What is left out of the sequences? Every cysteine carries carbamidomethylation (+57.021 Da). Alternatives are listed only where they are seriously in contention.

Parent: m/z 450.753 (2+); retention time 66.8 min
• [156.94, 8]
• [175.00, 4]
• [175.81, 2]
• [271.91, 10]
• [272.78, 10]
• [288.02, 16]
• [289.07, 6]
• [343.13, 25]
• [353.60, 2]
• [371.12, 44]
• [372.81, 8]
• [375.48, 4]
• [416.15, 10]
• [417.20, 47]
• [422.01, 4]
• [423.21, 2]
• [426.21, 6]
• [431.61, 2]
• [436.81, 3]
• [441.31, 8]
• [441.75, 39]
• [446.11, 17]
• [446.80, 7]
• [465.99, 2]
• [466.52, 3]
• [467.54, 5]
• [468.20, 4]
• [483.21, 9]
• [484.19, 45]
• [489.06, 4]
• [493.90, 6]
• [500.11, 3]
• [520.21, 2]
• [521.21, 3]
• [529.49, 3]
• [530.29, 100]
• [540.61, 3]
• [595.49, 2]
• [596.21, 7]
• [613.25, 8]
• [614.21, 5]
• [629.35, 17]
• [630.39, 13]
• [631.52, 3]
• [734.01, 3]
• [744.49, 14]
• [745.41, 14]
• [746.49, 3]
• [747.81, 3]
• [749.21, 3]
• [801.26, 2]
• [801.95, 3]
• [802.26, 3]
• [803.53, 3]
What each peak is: b2 156.94; y1 175.00; y2 288.02; a4 343.13; b4 371.12; y6 2+ 372.81; y3 417.20; precursor-H2O 2+ 441.75; b5 484.19; y4 530.29; b6 613.25; y5 629.35; y6 744.49
Candidate sequences:
* VGDVIELR [99%]
Formula: C39H69N11O13 | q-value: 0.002 | Precursor neutral mass: 899.491 Da

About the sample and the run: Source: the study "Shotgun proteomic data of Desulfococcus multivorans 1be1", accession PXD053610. This sample is of Desulfococcus multivorans DSM 2059 origin. The sample: strain: 1be1 (DSM 2059); material: cells; extract: whole-cell lysate, tryptic digest (soluble proteins, shotgun). Protein digestion was performed with trypsin. The instrument used was Bruker Daltonics amaZon series. Fragment masses are of low resolution, good to about 0.5 m/z.